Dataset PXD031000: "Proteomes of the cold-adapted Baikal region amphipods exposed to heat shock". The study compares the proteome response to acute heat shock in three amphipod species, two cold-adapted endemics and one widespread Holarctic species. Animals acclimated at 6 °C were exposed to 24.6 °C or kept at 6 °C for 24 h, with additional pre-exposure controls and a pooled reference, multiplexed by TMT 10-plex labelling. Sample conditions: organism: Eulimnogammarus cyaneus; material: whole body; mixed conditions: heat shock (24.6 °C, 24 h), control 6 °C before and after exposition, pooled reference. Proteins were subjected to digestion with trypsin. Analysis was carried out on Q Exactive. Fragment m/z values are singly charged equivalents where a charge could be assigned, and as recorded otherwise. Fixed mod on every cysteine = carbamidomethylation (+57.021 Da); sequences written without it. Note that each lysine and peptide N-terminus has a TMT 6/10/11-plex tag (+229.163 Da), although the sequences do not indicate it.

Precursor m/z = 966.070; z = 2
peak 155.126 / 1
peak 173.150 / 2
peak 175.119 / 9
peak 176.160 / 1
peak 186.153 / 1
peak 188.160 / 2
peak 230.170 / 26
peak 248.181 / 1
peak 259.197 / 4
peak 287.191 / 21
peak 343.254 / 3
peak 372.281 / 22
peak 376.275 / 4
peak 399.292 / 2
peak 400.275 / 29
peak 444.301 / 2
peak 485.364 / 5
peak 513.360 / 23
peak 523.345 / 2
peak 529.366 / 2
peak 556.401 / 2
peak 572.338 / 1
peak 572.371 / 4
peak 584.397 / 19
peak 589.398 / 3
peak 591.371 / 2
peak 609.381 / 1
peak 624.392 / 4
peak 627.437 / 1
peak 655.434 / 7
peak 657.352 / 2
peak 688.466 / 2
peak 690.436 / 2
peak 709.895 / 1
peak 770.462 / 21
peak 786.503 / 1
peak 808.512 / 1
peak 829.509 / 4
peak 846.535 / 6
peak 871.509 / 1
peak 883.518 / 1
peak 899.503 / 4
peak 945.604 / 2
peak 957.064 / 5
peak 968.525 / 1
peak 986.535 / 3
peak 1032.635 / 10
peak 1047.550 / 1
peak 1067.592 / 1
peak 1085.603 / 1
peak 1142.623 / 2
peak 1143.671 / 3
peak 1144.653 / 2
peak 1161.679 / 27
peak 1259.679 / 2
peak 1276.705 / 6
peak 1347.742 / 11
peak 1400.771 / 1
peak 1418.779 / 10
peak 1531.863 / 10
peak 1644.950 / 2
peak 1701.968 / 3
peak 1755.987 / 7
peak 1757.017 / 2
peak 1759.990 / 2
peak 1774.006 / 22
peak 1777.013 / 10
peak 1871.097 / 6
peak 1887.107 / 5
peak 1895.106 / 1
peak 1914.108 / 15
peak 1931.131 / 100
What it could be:
  GILAADESVGTVGKR [99%]
Share of listed intensity explained: 79%
Bond coverage: 13 of 14
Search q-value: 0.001
Observed mass: 1930.125 Da
Stretches of unproven order: G13-K14
Matched peaks: {"y1": 175.119, "tag ion": 230.170, "a1": 259.197, "b1": 287.191, "a2": 372.281, "b2": 400.275, "a3": 485.364, "b3": 513.360, "a4": 556.401, "y9-H2O++": 572.338, "y3-NH3": 572.371, "b4": 584.397, "y3": 589.398, "a5": 627.437, "b5": 655.434, "y4": 688.466, "y12++": 709.895, "b6": 770.462, "y6-NH3": 829.509, "y6": 846.535, "a7": 871.509, "b7": 899.503, "y7": 945.604, "precursor-H2O++": 957.064, "b8-H2O": 968.525, "b8": 986.535, "y8": 1032.635, "b9-H2O": 1067.592, "b9": 1085.603, "b10": 1142.623, "y9-H2O": 1143.671, "y9-NH3": 1144.653, "y9": 1161.679, "y10-NH3": 1259.679, "y10": 1276.705, "y11": 1347.742, "y12-H2O": 1400.771, "y12": 1418.779, "y13": 1531.863, "y14": 1644.950, "b14": 1757.017, "precursor": 1931.131}